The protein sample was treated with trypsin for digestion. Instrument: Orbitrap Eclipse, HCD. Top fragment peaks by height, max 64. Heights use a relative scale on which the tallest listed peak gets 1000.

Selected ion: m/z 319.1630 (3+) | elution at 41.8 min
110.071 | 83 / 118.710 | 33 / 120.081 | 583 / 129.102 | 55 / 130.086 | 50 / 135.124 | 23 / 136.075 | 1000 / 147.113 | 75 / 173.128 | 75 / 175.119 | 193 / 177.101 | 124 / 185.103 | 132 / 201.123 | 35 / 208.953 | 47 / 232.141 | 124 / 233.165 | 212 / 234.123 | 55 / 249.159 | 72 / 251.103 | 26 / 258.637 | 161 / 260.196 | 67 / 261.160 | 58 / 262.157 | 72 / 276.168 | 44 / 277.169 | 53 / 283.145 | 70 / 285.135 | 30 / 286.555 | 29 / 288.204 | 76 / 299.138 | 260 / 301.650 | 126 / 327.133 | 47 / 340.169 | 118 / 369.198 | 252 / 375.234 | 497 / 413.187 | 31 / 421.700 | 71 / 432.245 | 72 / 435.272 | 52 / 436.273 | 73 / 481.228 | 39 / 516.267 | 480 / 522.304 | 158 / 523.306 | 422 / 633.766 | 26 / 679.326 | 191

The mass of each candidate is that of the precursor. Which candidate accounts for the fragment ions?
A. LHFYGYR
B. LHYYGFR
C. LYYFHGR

The peptide is LYYFHGR (C).

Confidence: 99%
Labelled peaks: imm H at 110.071, imm F at 120.081, imm Y at 136.075, y1 at 175.119, y3 2+ at 185.103, y2 at 232.141, a2 at 249.159, y4 2+ at 258.637, internal-FH at 285.135, internal-YY-CO at 299.138, internal-YY at 327.133, y5 2+ at 340.169, y3 at 369.198, y6-NH3 2+ at 413.187, y6 2+ at 421.700, y4 at 516.267, y5 at 679.326